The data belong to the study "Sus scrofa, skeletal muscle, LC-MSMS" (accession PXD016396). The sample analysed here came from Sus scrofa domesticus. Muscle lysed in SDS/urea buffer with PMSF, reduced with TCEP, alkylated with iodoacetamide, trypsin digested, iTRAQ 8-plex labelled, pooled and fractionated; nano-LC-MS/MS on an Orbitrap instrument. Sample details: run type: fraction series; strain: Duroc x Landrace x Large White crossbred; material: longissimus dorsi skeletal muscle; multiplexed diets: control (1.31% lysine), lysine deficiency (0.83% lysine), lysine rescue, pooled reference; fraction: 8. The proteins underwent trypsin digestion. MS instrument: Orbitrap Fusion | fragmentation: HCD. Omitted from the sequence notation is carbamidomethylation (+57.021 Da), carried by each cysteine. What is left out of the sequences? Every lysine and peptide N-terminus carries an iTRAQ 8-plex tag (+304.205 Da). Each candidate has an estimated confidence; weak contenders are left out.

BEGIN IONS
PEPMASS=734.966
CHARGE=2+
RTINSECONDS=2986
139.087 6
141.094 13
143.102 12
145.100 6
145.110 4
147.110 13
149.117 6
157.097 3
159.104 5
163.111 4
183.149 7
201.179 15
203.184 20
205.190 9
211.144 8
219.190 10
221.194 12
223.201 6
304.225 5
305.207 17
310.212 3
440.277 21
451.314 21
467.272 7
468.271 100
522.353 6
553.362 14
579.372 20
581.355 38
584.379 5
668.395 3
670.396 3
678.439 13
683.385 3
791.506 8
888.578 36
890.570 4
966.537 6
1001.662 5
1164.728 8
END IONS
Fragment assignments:
| m/z | ion |
|---|---|
| 451.314 | y(1) +K |
| 522.353 | y(2) +A |
| 579.372 | y(3) +G |
| 678.439 | y(4) +V |
| 888.578 | y(6) +PI |
| 1001.662 | y(7) +I |
| 468.271 | b(1) +Y |
| 581.355 | b(2) +I |
| 791.506 | b(4) +PI |
| 890.570 | b(5) +V |
| 440.277 | a(1) |
| 553.362 | a(2) |
| 157.097 | internal-VG |
| 183.149 | internal-IP-CO |
| 211.144 | internal-IP |
| 310.212 | internal-PIV |
Proposed peptide: YIPIVGAK - 99%
PTMs: only the fixed ones | Bonds covered: 6 of 7 | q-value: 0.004 | Order not fixed by the main ion series: P3-I4